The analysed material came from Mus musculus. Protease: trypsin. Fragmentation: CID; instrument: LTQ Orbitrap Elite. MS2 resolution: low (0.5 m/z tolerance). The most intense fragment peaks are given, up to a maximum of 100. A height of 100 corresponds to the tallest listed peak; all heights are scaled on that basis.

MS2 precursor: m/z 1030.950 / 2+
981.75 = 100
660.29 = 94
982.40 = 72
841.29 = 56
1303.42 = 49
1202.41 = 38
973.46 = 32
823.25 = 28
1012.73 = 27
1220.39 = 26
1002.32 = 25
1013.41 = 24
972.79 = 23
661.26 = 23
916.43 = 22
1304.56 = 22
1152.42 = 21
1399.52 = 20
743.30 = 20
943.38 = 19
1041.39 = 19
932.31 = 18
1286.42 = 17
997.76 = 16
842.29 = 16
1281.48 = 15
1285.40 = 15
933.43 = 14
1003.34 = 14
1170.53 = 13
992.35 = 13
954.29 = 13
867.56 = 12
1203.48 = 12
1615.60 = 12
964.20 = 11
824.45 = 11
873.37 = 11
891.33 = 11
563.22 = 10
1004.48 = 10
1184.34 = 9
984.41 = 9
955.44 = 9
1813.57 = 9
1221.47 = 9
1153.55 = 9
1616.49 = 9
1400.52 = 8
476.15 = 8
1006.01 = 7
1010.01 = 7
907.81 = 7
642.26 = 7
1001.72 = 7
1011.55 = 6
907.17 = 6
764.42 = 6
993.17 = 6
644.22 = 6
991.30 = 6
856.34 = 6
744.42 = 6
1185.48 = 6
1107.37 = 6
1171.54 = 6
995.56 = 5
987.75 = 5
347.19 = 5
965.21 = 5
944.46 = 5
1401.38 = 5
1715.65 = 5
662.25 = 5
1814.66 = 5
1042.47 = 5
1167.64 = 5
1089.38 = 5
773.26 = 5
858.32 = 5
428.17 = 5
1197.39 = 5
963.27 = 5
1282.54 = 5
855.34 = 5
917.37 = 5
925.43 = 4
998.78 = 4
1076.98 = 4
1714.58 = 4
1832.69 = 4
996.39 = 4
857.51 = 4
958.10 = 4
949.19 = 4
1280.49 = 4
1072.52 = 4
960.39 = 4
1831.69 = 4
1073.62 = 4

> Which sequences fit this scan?
TQSESETQESLT[Phospho]PSEVTK
Est. probability: 95%
Other contenders: none in contention

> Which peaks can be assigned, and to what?
347.19 -> y3, 428.17 -> b4-H2O, 476.15 -> y4, 563.22 -> y5, 642.26 -> y6-H2O, 644.22 -> b6-H2O, 660.29 -> y6, 661.26 -> y6 isotope, 743.30 -> y7-H3PO4, 744.42 -> y7-H3PO4 isotope, 823.25 -> y7-H2O, 841.29 -> y7, 842.29 -> y7 isotope, 856.34 -> y8-H3PO4, 857.51 -> y8-H3PO4 isotope, 867.56 -> y16-H3PO4^2, 873.37 -> b8-H2O, 891.33 -> b8, 916.43 -> y16^2, 943.38 -> y9-H3PO4, 944.46 -> y9-H3PO4 isotope, 954.29 -> y8, 955.44 -> y8 isotope, 981.75 -> precursor-H3PO4^2, 992.35 -> a9, 1002.32 -> b9-H2O, 1041.39 -> y9, 1042.47 -> y9 isotope, 1072.52 -> y10-H3PO4, 1089.38 -> b10-H2O, 1107.37 -> b10, 1152.42 -> y10-H2O, 1153.55 -> y10-H2O isotope, 1170.53 -> y10, 1171.54 -> y10 isotope, 1202.41 -> b11-H2O, 1203.48 -> b11-H2O isotope, 1220.39 -> b11, 1221.47 -> b11 isotope, 1280.49 -> y11-H2O, 1281.48 -> y11-NH3, 1282.54 -> y11-NH3 isotope, 1303.42 -> b12-H3PO4, 1304.56 -> b12-H3PO4 isotope, 1399.52 -> y12, 1615.60 -> y14, 1616.49 -> y14 isotope, 1714.58 -> b15, 1715.65 -> b16-H3PO4, 1813.57 -> b16, 1831.69 -> y16, 1832.69 -> y16 isotope

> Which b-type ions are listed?
b8, b10, b11, b15 and b16.

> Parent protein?
Ankyrin-2 (Ank2, Q8C8R3), residues 2322 to 2339.

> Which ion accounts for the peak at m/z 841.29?
m/z: 841.29 | Ion: y7 | Description: the last 7 residues (TPSEVTK), charge 1+